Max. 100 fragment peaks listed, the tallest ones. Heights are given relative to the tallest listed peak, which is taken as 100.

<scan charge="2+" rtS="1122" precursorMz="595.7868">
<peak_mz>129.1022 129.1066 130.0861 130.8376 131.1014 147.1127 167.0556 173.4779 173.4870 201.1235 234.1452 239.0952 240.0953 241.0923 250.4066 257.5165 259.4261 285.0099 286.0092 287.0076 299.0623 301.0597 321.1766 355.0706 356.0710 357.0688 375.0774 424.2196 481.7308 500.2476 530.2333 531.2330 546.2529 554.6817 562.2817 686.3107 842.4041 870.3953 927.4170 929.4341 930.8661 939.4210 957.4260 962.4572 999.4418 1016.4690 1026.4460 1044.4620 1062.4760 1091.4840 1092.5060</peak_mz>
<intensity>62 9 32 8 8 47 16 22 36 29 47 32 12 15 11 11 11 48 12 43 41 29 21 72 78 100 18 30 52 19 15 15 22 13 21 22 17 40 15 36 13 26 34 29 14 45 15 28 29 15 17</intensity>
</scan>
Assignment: VEDREGPSSSK
Estimated probability: 0.99
Modified residues: none
Elemental formula: C47H79N15O21
Theoretical neutral mass: 1189.5575 Da
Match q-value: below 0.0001
Source protein: Protein deacetylase HDAC6 (HDAC6, Q9UBN7)
Protein positions: 839-849
Precursor neutral mass: 1189.559 Da
Order not shown by the fragments: P7-S8
Labelled peaks: 147.1127 [y1], 234.1452 [y2], 321.1766 [y3], 562.2817 [y6], 424.2196 [y8^2], 962.4572 [y9], 481.7308 [y9^2], 546.2529 [y10^2], 500.2476 [b4], 686.3107 [b6], 870.3953 [b8], 957.4260 [b9], 1044.4620 [b10], 129.1022 [y1-H2O], 130.0861 [y1-NH3], 939.4210 [b9-H2O], 1026.4460 [b10-H2O], 201.1235 [a2], 842.4041 [a8], 929.4341 [a9], 1016.4690 [a10]

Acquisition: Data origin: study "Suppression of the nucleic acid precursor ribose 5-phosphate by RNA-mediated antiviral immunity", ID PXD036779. The sample was sourced from Homo sapiens. The study asks how the antiviral kinase PKR changes host glucose metabolism, and proposes that it phosphorylates and inhibits ribose 5-phosphate isomerase A (RPIA). In this proteomics part, split-Venus-tagged RPIA was co-expressed in PKR-suppressed HEK293 cells with either wild-type PKR or kinase-dead PKR (K296R). Complexes were captured by GFP-Trap to map phosphorylated residues. Digestion was done with trypsin. Instrument of acquisition: Orbitrap Fusion.